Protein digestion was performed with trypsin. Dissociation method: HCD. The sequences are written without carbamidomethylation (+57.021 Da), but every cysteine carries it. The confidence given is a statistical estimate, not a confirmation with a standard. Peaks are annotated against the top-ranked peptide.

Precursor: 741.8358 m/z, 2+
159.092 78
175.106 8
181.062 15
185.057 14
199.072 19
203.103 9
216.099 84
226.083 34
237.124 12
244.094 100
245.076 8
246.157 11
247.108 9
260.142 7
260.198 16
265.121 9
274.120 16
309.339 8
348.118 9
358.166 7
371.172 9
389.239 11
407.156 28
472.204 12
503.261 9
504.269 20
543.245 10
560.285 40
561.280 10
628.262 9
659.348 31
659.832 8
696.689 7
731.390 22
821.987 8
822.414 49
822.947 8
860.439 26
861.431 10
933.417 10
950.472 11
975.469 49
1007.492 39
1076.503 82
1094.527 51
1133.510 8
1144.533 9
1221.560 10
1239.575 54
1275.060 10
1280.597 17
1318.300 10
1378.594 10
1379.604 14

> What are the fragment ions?
260.198 [y2], 389.239 [y3], 504.269 [y4], 731.390 [y6], 860.439 [y7], 975.469 [y8], 1076.503 [y9], 1239.575 [y10], 244.094 [b2], 407.156 [b3], 1221.560 [y10-H2O], 226.083 [b2-H2O], 216.099 [a2], 237.124 [YT-CO internal], 245.076 [DE internal], 247.108 [YT-H2O internal], 265.121 [YT internal], 472.204 [DENI internal]

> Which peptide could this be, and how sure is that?
NEYTDENIDEIK
Match confidence: 99%

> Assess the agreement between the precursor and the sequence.
Computed m/z 741.8334, giving +3.3 ppm error.

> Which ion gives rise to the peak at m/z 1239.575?
The ion y10 accounts for m/z 1239.575: the last 10 residues (YTDENIDEIK), charge 1+.

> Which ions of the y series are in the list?
y2, y3, y4, y6, y7, y8, y9 and y10.